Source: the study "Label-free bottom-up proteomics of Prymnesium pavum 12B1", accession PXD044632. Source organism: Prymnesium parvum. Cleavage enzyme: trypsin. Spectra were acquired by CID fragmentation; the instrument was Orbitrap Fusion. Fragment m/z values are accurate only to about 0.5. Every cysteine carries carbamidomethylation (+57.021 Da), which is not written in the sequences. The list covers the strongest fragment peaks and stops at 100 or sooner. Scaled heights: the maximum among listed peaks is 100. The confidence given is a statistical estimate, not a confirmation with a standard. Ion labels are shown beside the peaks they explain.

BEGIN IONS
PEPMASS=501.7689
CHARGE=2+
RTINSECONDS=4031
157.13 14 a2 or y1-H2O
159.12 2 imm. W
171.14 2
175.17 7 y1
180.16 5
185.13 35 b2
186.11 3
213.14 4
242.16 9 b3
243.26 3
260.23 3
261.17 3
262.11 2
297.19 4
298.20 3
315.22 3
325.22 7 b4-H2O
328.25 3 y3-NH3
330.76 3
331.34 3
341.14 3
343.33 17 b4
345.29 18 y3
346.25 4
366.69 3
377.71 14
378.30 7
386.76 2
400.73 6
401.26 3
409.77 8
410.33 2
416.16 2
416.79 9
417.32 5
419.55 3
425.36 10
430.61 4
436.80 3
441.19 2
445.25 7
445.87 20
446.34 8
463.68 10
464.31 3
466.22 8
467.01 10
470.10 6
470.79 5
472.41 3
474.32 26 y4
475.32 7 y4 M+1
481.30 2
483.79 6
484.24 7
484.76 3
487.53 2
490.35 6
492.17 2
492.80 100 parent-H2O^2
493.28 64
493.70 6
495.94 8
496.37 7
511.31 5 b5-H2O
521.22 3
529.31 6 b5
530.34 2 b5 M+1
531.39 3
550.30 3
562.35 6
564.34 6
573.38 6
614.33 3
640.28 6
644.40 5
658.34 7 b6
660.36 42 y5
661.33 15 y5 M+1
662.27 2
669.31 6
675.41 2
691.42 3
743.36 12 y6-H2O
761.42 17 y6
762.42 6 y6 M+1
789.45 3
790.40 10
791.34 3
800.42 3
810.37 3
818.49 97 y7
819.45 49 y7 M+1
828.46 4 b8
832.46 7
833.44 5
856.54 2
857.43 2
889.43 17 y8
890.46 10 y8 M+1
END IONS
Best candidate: LAGTWEGLR (99%)
PTMs: none
Formula: C45H71N13O13
Theoretical neutral mass: 1001.5294 Da
Mass error: -6.2 ppm
Explained intensity: 56%
Bond coverage: 7 of 8
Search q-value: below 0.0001
Species: Prymnesium parvum
Observed mass: 1001.523 Da
Order not shown by the fragments: G7-L8